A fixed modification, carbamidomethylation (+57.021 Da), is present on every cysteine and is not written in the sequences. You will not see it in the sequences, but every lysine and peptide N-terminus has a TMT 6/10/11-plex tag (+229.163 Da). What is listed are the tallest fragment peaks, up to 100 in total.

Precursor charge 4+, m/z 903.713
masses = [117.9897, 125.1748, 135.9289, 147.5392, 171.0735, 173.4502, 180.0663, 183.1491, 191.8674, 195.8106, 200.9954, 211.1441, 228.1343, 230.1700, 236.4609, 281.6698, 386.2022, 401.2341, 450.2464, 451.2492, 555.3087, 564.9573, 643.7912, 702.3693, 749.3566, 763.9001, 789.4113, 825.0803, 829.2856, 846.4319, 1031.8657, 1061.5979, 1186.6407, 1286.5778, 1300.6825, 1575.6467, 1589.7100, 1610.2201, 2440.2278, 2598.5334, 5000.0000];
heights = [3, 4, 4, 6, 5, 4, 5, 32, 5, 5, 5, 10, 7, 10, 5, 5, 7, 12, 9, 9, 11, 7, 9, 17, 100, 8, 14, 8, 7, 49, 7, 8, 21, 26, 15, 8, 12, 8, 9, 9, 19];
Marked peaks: 749.3566 -> y(6), 846.4319 -> b(7), 183.1491 -> internal IP-28, 1286.5778 -> y(11), 1186.6407 -> b(10), 1300.6825 -> b(11), 789.4113 -> b(6), 401.2341 -> b(2), 555.3087 -> b(4), 230.1700 -> intact tag, 211.1441 -> internal IP, 643.7912 -> y(11)^2, 450.2464 -> y(3), 228.1343 -> internal LN
Interpretation: GNPGFSGLNLNIPILSSLGSSAPSESHPSDFQR
Match confidence: high, 90%
Mods: only the fixed ones | Molecular formula: C155[13C]4H248N43[15N]O52 | Monoisotopic mass: 3610.8219 Da | Share of listed intensity explained: 62% | Bonds covered: 9 of 32 | Source protein: Regulation of nuclear pre-mRNA domain-containing protein 2 (RPRD2, Q5VT52) | Protein positions: 678-710 | Taxon: Homo sapiens | Measured neutral mass: 3610.823 Da | Residues whose order the peaks leave open: G1-N2, P3-G4, F5-S6, L8-L10, I12-A22, P23-H27, P28-D30, F31-R33

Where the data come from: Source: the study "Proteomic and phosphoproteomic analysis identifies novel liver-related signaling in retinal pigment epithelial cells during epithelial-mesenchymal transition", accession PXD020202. organism=Homo sapiens. Experimental condition: strain: hiPSC-derived retinal pigment epithelium (from IMR-90 fibroblast iPSCs); material: cells. The digest was prepared with trypsin. Instrument of acquisition: Q Exactive. Processing: isotope clusters collapsed and converted to charge 1; other peaks left as measured.